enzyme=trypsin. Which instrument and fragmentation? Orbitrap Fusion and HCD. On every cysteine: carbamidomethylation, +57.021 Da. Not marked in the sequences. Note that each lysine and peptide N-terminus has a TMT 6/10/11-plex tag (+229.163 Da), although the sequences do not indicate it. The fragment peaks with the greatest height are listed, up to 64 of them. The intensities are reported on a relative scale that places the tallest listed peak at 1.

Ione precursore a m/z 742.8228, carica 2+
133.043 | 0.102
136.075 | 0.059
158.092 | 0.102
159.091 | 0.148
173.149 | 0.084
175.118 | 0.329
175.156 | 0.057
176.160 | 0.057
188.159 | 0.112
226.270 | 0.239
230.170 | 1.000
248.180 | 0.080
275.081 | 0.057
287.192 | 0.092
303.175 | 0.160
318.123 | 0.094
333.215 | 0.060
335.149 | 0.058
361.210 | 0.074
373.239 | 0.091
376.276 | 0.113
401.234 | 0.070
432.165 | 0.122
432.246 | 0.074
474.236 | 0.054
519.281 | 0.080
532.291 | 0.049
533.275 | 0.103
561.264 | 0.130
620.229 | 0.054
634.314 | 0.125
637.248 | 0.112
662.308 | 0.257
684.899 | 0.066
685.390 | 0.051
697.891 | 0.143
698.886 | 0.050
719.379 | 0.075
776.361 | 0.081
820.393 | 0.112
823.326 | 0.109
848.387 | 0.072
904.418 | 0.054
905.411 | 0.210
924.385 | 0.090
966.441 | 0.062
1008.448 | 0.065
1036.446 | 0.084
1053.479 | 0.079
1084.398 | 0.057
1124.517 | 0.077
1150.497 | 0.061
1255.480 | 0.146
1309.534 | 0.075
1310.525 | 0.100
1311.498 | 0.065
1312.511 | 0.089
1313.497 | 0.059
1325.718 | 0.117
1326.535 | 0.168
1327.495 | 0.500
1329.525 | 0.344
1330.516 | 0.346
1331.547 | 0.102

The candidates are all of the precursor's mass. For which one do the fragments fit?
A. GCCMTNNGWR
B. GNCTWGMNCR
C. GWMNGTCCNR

B

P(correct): 99%
Fragment ions:
- immonium C(cam), 133.043
- y1-NH3, 158.092
- immonium W, 159.091
- y1, 175.118
- tag ion, 230.170
- b1, 287.192
- y2-NH3, 318.123
- y2, 335.149
- a2, 373.239
- b2, 401.234
- y3-NH3, 432.165
- a3, 533.275
- b3, 561.264
- y5-NH3, 620.229
- a4, 634.314
- y5, 637.248
- b4, 662.308
- a5, 820.393
- y6, 823.326
- b5, 848.387
- b6, 905.411
- y7, 924.385
- b7, 1036.446
- y8, 1084.398
- b8, 1150.497
- b9, 1310.525